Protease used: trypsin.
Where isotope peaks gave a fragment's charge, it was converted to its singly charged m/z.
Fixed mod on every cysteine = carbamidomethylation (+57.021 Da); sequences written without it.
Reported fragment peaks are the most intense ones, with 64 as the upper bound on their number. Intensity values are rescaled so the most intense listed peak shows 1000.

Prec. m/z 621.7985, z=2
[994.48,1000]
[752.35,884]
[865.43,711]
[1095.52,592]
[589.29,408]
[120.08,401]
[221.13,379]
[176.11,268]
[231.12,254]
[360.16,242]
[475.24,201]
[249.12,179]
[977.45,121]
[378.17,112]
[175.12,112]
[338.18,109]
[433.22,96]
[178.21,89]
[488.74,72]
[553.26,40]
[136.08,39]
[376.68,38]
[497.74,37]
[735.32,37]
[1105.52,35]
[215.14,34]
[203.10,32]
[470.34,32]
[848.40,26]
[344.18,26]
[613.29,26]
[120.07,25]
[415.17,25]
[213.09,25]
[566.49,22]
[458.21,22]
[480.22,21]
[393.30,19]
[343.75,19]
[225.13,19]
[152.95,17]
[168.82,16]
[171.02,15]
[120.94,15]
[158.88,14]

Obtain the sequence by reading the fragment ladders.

The precursor, m/z 621.7985 with charge state 2+, has neutral mass 1241.582 Da.

The y ions, taken from the C-terminus, build up from water plus a proton (19.018):
y1 175.12: +156.10 = R
y2 338.18: +163.06 = Y
y3 475.24: +137.06 = H
y4 589.29: +114.05 = N
y5 752.35: +163.06 = Y
y6 865.43: +113.08 = L/I
y7 994.48: +129.05 = E
y8 1095.52: +101.04 = T
Remainder from the last y ion to MH+: 147.07 = F

Start at 1.007 (a proton) and follow the b series from the N-terminus:
b2 249.12: +248.11 = a gap consistent with F + T
b3 378.17: +129.05 = E

Spectrum assigned to FTELYNHYR (calc. 1241.583 Da). Telling L from I takes more than these masses.

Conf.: 99%
Fragment assignments:
- 175.12: y1
- 338.18: y2
- 475.24: y3
- 589.29: y4
- 752.35: y5
- 376.68: y5(2+)
- 865.43: y6
- 433.22: y6(2+)
- 994.48: y7
- 497.74: y7(2+)
- 1095.52: y8
- 249.12: b2
- 378.17: b3
- 458.21: y3-NH3
- 735.32: y5-NH3
- 848.40: y6-NH3
- 977.45: y7-NH3
- 488.74: y7-H2O(2+)
- 231.12: b2-H2O
- 360.16: b3-H2O
- 221.13: a2
- 613.29: precursor-NH3(2+)
- 344.18: internal TEL
- 415.17: internal YNH
- 120.08: Imm-F
- 136.08: Imm-Y